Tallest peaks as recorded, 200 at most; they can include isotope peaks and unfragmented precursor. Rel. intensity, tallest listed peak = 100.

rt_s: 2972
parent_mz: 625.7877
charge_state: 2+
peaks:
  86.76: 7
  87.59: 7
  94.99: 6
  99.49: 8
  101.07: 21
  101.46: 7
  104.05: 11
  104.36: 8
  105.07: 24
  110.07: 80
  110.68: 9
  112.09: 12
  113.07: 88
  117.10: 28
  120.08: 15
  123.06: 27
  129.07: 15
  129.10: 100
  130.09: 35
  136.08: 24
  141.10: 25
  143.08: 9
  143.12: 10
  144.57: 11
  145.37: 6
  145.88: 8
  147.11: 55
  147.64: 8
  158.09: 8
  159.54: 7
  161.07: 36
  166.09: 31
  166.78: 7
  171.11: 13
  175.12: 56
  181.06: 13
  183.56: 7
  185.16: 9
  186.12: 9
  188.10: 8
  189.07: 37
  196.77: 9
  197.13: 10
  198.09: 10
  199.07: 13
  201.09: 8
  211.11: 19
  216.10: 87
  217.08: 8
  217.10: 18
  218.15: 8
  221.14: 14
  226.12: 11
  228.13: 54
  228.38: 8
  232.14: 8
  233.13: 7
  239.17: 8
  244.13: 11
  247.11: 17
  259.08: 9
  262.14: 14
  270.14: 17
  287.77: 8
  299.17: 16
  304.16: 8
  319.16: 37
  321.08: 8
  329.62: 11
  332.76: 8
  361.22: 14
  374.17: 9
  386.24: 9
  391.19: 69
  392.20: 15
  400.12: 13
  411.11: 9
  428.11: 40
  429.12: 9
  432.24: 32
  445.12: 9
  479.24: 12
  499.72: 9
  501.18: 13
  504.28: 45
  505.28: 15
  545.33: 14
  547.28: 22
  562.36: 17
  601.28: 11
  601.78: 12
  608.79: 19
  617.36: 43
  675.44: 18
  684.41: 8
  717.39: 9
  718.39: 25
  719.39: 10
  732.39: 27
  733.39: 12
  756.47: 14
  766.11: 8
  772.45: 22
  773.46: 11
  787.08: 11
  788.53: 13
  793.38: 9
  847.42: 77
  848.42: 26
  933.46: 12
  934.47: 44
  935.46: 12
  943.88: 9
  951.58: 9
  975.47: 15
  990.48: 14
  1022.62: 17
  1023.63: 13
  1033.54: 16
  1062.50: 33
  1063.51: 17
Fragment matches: 847.42 y7 | 391.19 y3 | 175.12 y1 | 504.28 y4 | 617.36 y5 | 189.07 b2 | 161.07 a2 | 1062.50 y9 | 732.39 y6 | 848.42 y7 13C | 101.07 imm(Q) | 1063.51 y9 13C | 505.28 y4 13C | 975.47 y8 | 392.20 y3 13C | 501.18 b5-H2O | 733.39 y6 13C | 479.24 y8-H2O 2+ | 112.09 imm(R-NH3) | 104.05 imm(M) | 374.17 y3-NH3 | 304.16 y2 | 158.09 y1-NH3
First choice: GMSQDDLISER, very high, 99%
Mods: none
Chemical formula: C49H83N15O21S
Calculated mass: 1249.5609 Da
Precursor error: -0.0 ppm
Intensity explained: 26%
Backbone bonds with an ion: 9 of 10
Observed mass: 1249.561 Da
Residues the ladder does not order: G1-M2

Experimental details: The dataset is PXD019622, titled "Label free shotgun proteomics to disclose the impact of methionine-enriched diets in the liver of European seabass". The sample was prepared from Dicentrarchus labrax. Recorded for this sample: material: liver; time: 85 days of feeding. Cleaved with trypsin. The data come from Q Exactive.